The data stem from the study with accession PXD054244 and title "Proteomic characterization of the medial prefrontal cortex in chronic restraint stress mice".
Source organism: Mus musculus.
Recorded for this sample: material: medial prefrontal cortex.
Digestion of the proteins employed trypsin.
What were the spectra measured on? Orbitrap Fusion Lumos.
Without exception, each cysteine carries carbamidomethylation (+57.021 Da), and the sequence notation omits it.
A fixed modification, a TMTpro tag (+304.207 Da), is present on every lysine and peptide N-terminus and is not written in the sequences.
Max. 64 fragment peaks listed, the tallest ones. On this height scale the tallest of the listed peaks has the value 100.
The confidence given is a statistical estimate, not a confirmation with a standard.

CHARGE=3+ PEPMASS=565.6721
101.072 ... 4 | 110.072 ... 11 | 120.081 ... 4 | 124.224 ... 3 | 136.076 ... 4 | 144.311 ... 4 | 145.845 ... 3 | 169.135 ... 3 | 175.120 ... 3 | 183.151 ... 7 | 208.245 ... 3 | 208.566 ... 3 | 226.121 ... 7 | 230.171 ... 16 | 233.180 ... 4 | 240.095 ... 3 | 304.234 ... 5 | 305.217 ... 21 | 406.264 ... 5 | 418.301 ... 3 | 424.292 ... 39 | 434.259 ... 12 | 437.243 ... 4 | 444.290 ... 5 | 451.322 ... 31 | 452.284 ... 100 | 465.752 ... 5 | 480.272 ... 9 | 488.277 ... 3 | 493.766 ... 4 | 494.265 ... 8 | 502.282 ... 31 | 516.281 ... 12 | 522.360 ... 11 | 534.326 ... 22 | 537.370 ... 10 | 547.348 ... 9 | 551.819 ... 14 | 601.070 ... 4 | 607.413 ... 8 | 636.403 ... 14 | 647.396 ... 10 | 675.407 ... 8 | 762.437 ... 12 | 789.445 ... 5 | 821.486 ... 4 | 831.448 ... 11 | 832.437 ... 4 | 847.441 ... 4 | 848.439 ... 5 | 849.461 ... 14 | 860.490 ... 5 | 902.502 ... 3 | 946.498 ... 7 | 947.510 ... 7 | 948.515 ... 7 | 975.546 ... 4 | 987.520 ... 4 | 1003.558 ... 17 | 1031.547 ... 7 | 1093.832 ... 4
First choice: TQIDSPLNAK
How sure: 0.99
Modified residues: only the fixed ones
Formula: C62[13C]14H129N15[15N]4O23
Bond coverage: 7 of 9
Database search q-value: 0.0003
Order not shown by the fragments: I3-D4, P6-L7
Annotation: 451.32 = y1; 522.36 = y2; 636.40 = y3; 406.26 = b1; 534.33 = b2; 762.44 = b4; 849.46 = b5; 832.44 = b5-NH3; 101.07 = immonium Q; 305.22 = whole tag
Probable co-eluting peptide: EIQNAVQGVK [z=3] - 547.35 = b2; 607.41 = y3; 675.41 = b3; 789.45 = b4; 860.49 = b5